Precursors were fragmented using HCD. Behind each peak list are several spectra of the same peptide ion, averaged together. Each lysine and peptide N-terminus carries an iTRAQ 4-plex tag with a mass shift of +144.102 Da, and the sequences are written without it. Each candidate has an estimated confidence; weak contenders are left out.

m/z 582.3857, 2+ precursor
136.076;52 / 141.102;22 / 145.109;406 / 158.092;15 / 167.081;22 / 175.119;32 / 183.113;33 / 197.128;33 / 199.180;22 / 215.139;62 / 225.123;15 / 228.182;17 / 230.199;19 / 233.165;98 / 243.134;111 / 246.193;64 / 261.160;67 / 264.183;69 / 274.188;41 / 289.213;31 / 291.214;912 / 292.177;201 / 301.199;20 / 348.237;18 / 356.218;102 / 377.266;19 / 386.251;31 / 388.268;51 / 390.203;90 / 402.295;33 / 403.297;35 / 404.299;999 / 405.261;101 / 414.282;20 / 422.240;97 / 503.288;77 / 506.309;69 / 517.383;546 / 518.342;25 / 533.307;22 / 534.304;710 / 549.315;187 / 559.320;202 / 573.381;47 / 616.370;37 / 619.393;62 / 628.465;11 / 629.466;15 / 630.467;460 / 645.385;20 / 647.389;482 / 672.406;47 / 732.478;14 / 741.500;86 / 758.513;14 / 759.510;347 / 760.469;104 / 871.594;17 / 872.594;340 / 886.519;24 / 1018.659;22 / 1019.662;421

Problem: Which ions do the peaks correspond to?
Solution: whole tag = 145.109, int IE-CO = 215.139, int IE-H2O = 225.123, int IE = 243.134, a1 = 264.183, y1-NH3 = 274.188, y1 = 291.214, b1 = 292.177, int IEL = 356.218, a2 = 377.266, y2 = 404.299, b2 = 405.261, a3 = 506.309, y3 = 517.383, b3 = 534.304, precursor-H2O²⁺ = 573.381, a4 = 619.393, y4 = 630.467, b4 = 647.389, a5 = 732.478, y5-H2O = 741.500, y5 = 759.510, b5 = 760.469, y6 = 872.594

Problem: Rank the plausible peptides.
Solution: FIELIIK
Match confidence: secure

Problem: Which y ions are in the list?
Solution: y1, y2, y3, y4, y5 and y6.

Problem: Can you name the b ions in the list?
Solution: b1, b2, b3, b4 and b5.

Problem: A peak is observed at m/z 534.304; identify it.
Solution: The ion at m/z 534.304 is b3, corresponding to the first 3 residues (FIE), charge 1+.